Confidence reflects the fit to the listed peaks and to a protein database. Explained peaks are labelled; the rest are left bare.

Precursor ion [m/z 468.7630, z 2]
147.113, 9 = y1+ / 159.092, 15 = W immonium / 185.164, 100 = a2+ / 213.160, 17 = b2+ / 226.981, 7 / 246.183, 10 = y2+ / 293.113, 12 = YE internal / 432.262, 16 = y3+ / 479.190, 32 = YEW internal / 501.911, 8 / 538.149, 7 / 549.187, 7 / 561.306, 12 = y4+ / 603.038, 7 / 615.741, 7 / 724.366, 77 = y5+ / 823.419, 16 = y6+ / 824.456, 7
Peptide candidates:
1. LVYEWVK - high, 99%
Monoisotopic mass: 935.5117 Da
Error: -0.2 ppm
Bonds covered: 6 of 6
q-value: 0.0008
Source protein: Phosphoserine aminotransferase (serC, A0A4P9CB50)
Location: 251-257
Protein's organism: Eubacterium maltosivorans
Measured neutral mass: 935.511 Da

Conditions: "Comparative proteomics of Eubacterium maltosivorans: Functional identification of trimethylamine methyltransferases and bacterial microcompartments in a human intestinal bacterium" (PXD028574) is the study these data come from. The sample originates from Eubacterium maltosivorans. Experimental condition: material: cells; medium: basal medium with 2.5 g/L peptone and 2.5 g/L yeast extract; treatment: betaine; dose: 20 mM; time: late exponential phase. enzyme=trypsin. Acquisition: HCD on Orbitrap Exploris 480.